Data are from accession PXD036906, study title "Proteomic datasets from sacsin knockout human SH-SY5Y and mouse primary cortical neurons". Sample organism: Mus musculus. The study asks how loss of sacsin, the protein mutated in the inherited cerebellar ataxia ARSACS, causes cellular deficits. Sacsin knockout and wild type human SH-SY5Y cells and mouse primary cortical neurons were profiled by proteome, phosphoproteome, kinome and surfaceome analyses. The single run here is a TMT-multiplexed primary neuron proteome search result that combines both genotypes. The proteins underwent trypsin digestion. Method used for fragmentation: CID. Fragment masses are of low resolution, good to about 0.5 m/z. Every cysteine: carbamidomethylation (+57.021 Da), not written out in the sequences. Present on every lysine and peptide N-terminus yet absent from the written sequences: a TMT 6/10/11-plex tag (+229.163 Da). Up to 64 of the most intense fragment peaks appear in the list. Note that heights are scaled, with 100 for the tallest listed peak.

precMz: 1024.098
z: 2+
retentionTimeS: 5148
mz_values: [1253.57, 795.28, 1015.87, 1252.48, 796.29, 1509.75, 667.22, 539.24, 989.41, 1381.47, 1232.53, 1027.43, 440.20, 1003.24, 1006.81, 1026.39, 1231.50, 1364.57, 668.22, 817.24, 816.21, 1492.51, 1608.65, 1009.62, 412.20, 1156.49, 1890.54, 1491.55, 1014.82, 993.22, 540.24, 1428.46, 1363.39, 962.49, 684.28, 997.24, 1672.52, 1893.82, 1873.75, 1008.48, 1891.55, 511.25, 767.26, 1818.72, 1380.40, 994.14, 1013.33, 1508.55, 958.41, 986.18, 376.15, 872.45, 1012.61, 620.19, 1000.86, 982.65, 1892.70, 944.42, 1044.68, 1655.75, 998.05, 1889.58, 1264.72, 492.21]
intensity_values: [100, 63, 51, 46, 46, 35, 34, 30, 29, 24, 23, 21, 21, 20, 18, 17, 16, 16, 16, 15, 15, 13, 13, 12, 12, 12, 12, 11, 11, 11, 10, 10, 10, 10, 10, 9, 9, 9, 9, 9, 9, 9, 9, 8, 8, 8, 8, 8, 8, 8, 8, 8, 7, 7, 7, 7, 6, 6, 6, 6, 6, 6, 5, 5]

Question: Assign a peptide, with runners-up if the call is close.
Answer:
- PLVQQPEPLPVQVAFR 99%

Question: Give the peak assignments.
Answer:
m/z 795.28: b5
m/z 1015.87: precursor-NH3²⁺
m/z 1252.48: y11
m/z 667.22: b4
m/z 539.24: b3
m/z 440.20: b2
m/z 1003.24: b7-H2O
m/z 1026.39: y9
m/z 1231.50: b9
m/z 668.22: b4 13C
m/z 816.21: y7
m/z 1492.51: y13-NH3 13C
m/z 412.20: a2
m/z 1491.55: y13-NH3
m/z 1014.82: precursor-H2O²⁺
m/z 540.24: b3 13C
m/z 511.25: a3
m/z 767.26: a5
m/z 1508.55: y13
m/z 376.15: y3-NH3
m/z 620.19: y5
m/z 492.21: y4

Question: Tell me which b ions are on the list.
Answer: b2, b3, b4, b5 and b9.